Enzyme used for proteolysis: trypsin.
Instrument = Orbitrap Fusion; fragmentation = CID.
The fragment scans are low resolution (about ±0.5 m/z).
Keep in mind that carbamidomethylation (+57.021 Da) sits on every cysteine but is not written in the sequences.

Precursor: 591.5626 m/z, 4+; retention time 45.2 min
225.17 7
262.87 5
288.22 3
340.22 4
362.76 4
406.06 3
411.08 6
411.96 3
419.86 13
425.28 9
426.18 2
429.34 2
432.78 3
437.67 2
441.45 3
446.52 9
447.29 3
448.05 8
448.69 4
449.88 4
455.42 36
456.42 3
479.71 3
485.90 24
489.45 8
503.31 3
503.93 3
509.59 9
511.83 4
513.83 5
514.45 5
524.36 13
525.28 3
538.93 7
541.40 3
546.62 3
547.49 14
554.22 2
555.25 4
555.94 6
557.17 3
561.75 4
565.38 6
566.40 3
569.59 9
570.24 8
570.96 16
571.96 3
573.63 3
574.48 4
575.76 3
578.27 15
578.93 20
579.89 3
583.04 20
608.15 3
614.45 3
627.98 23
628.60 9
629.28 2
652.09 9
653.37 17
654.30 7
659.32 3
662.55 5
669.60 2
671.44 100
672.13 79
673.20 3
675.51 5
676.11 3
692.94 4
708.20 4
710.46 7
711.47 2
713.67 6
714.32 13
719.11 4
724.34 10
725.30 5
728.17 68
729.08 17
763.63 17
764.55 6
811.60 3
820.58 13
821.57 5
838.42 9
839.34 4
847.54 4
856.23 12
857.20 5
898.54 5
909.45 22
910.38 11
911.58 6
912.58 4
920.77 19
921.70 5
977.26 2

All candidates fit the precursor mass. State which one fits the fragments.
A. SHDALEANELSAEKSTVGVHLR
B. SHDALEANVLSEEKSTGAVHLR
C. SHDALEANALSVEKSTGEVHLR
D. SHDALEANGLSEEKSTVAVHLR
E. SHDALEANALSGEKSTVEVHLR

C fits best. Ion matches (b and y): 26 for A, 27 for B, 43 for C, 29 for D and 35 for E.

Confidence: 0.99
Fragment annotation:
y2	288.22
y3	425.28
y4	524.36
y6	710.46
y8	898.54
y11++	627.98
y12++	671.44
y12+++	448.05
y13++	728.17
y13+++	485.90
y14++	763.63
y14+++	509.59
y15++	820.58
y15+++	547.49
b2	225.17
b3	340.22
b7	724.34
b8	838.42
b8++	419.86
b9	909.45
b9++	455.42
b14+++	489.45
y16+++ or b17+++	570.96
y5 or b6	653.37
y16++ or b17++	856.23
y17++ or b18++	920.77
y3 13C	426.18
y4 13C	525.28
y6 13C	711.47
b7 13C	725.30
b8 13C	839.34
b9 13C	910.38